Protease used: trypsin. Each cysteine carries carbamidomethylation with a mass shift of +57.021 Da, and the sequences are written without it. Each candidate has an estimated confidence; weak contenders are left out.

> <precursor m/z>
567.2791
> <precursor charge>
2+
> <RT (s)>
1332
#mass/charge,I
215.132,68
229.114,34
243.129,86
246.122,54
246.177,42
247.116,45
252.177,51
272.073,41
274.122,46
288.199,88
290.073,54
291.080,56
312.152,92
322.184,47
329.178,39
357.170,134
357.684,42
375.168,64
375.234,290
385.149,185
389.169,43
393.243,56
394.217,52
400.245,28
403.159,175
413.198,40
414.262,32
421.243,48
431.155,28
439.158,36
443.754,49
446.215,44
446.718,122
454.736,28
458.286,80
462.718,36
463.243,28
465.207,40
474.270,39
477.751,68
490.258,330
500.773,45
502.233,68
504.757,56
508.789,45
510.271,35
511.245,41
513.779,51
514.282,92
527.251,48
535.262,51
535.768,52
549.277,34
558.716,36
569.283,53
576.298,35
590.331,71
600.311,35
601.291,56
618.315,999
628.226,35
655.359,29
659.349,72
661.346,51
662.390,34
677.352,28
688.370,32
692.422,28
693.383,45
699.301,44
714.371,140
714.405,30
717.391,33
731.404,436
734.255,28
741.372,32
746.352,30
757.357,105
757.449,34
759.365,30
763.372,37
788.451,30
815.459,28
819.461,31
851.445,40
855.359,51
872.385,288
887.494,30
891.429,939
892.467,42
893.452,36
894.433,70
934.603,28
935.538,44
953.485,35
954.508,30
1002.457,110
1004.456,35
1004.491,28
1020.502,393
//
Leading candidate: IECIQDSIR (very strong, 99%)
Molecular formula: C46H80N14O17S
Explained intensity: 49%
Bond coverage: 6 of 8
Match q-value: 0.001
Measured neutral mass: 1132.544 Da
Order not shown by the fragments: I1-E2, I8-R9
Peak identities:
618.315: y5
891.429: y7
731.404: y6
490.258: y4
375.234: y3
385.149: b3-18
403.159: b3
714.371: y6-17
1002.457: y8-18
288.199: y2
243.129: b2
502.233: y8-17(2+)
375.168: a3
601.291: y5-17
246.122: int. CI-28
274.122: int. CI
446.215: y7(2+)
357.684: y6-17(2+)
600.311: y5-18